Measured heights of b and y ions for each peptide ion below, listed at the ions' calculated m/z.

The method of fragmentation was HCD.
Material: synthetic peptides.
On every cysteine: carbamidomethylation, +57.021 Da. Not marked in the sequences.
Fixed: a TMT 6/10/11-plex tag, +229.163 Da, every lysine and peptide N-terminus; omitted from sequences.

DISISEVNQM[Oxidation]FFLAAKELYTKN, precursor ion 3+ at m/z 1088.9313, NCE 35
345.197,33 [b1]
458.281,18 [b2]
490.319,8 [y2]
545.313,23 [b3]
591.366,12 [y3]
658.397,22 [b4]
677.411,5 [y7 2+]
712.929,8 [y8 2+]
745.429,13 [b5]
748.448,15 [y9 2+]
754.430,15 [y4]
804.990,3 [y10 2+]
867.514,10 [y5]
874.472,32 [b6]
878.524,5 [y11 2+]
952.058,3 [y12 2+]
973.540,28 [b7]
996.556,12 [y6]
1087.583,15 [b8]
1089.605,100 [y14 2+]
1199.640,5 [b17 2+]
1215.642,13 [b9]
1353.814,7 [y7]
1424.851,12 [y8]
1495.888,10 [y9]
1608.973,3 [y10]

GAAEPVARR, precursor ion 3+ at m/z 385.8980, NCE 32
175.119,73 [y1]
251.166,4 [y4 2+]
287.192,5 [b1]
299.693,100 [y5 2+]
358.229,27 [b2]
364.214,4 [y6 2+]
399.733,5 [y7 2+]
402.257,18 [y3]
429.266,76 [b3]
435.251,6 [y8 2+]
491.288,10 [b8 2+]
558.308,96 [b4]
598.378,20 [y5]
655.361,21 [b5]
754.430,4 [b6]

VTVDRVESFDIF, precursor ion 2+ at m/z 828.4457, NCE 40
166.086,8 [y1]
279.170,5 [y2]
329.239,27 [b1]
430.286,19 [b2]
450.279,2 [b6 2+]
514.801,13 [b7 2+]
529.355,15 [b3]
558.317,5 [b8 2+]
631.851,7 [b9 2+]
644.382,29 [b4]
689.364,100 [b10 2+]
745.906,2 [b11 2+]
800.483,2 [b5]
1012.510,15 [y8]
1028.594,1 [b7]
1226.605,2 [y10]
1327.653,6 [y11]
1377.721,5 [b10]

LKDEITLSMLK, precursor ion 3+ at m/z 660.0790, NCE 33
310.704,3 [y3 2+]
343.254,19 [b1]
350.760,5 [b2 2+]
376.276,55 [y1]
408.273,100 [b3 2+]
472.794,56 [b4 2+]
489.360,48 [y2]
529.337,46 [b5 2+]
579.860,76 [b6 2+]
620.400,30 [y3]
636.402,82 [b7 2+]
679.918,50 [b8 2+]
707.432,70 [y4]
745.439,32 [b9 2+]
801.981,14 [b10 2+]
818.491,7 [y10 2+]
820.516,22 [y5]
921.564,20 [y6]
1034.648,7 [y7]
1163.691,19 [y8]

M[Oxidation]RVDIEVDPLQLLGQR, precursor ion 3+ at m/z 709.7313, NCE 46
175.119,43 [y1]
267.157,2 [b2 2+]
303.178,5 [y2]
360.199,20 [y3]
374.205,12 [b4 2+]
473.283,24 [y4]
495.268,5 [b6 2+]
586.367,25 [y5]
602.316,14 [b8 2+]
650.842,3 [b9 2+]
714.426,28 [y6]
747.402,2 [b4]
771.413,2 [b11 2+]
827.510,15 [y7]
875.994,2 [y15 2+]
924.562,100 [y8]
989.529,1 [b6]
1039.589,5 [y9]
1138.658,4 [y10]
1203.624,1 [b8]
1267.700,2 [y11]
1380.785,3 [y12]

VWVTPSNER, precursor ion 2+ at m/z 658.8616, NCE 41
175.119,76 [y1]
304.162,11 [y2]
329.239,100 [b1]
352.172,2 [y6 2+]
418.204,6 [y3]
505.237,4 [y4]
515.318,73 [b2]
602.289,40 [y5]
614.386,55 [b3]
703.337,19 [y6]
715.434,43 [b4]
802.405,24 [y7]
899.519,5 [b6]
988.485,50 [y8]
1013.562,2 [b7]

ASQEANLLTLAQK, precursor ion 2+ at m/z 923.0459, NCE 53
301.207,100 [b1]
376.276,28 [y1]
388.239,70 [b2]
504.334,10 [y2]
516.298,54 [b3]
575.371,7 [y3]
645.341,69 [b4]
716.378,25 [b5]
830.421,37 [b6]
943.505,5 [b7]

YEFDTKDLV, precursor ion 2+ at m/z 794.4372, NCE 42
231.170,17 [y2]
393.234,65 [b1]
522.276,87 [b2]
621.842,8 [b6 2+]
669.345,20 [b3]
679.356,55 [b7 2+]
703.455,18 [y4]
735.898,3 [b8 2+]
784.371,100 [b4]
804.503,43 [y5]
885.419,14 [b5]
919.530,11 [y6]
1066.598,11 [y7]
1195.641,8 [y8]

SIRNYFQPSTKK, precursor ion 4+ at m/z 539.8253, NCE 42
293.697,14 [b3 2+]
317.202,13 [b1]
340.227,2 [y5 3+]
350.719,11 [b4 2+]
367.270,4 [y2 2+]
376.276,36 [y1]
417.794,8 [y3 2+]
430.286,16 [b2]
432.250,13 [b5 2+]
461.310,20 [y4 2+]
486.290,2 [y8 3+]
505.785,13 [b6 2+]
509.837,100 [y5 2+]
569.814,29 [b7 2+]
573.866,12 [y6 2+]
586.387,4 [b3]
594.342,2 [b11 3+]
614.033,3 [y11 3+]
618.340,4 [b8 2+]
647.400,8 [y7 2+]
661.856,3 [b9 2+]
728.932,5 [y8 2+]
785.953,3 [y9 2+]
1010.562,6 [b6]
1018.666,4 [y5]
1138.621,9 [b7]

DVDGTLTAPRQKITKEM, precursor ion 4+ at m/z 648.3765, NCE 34
150.058,4 [y1]
345.197,74 [b1]
444.266,22 [b2]
530.325,19 [y9 3+]
554.004,7 [y10 3+]
559.292,100 [b3]
581.005,4 [b12 3+]
587.687,7 [y11 3+]
604.378,26 [y6 2+]
616.314,22 [b4]
618.700,7 [b13 3+]
625.381,7 [y12 3+]
628.346,15 [b10 2+]
636.359,11 [y3]
668.407,19 [y7 2+]
678.071,81 [y14 3+]
716.413,11 [y15 3+]
717.362,81 [b5]
737.406,22 [y4]
749.436,22 [y16 3+]
794.984,19 [y9 2+]
830.446,26 [b6]
850.491,7 [y5]
881.026,19 [y11 2+]
931.493,7 [b7]
937.569,11 [y12 2+]
988.092,4 [y13 2+]
1002.531,7 [b8]
1016.603,11 [y14 2+]
1074.117,11 [y15 2+]

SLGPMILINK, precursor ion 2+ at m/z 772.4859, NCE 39
317.202,100 [b1]
376.276,50 [y1]
430.286,64 [b2]
487.308,61 [b3]
490.319,74 [y2]
529.336,1 [y7 2+]
584.361,5 [b4]
603.403,48 [y3]
715.401,44 [b5]
716.487,42 [y4]
828.485,43 [b6]
829.571,10 [y5]
941.569,32 [b7]
960.611,4 [y6]
1054.653,13 [b8]
1057.664,15 [y7]
1114.686,20 [y8]
1168.696,5 [b9]
1227.770,6 [y9]

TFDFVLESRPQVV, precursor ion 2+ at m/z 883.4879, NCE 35
331.218,35 [b1]
442.266,20 [y4]
478.286,13 [b2]
593.313,100 [b3]
662.859,27 [b9 2+]
685.399,61 [y6]
740.382,42 [b4]
775.414,9 [b11 2+]
814.442,12 [y7]
824.948,8 [b12 2+]
839.450,45 [b5]
927.526,23 [y8]
952.534,29 [b6]
1026.594,11 [y9]
1081.577,23 [b7]
1168.609,10 [b8]
1173.663,60 [y10]
1288.690,15 [y11]
1435.758,18 [y12]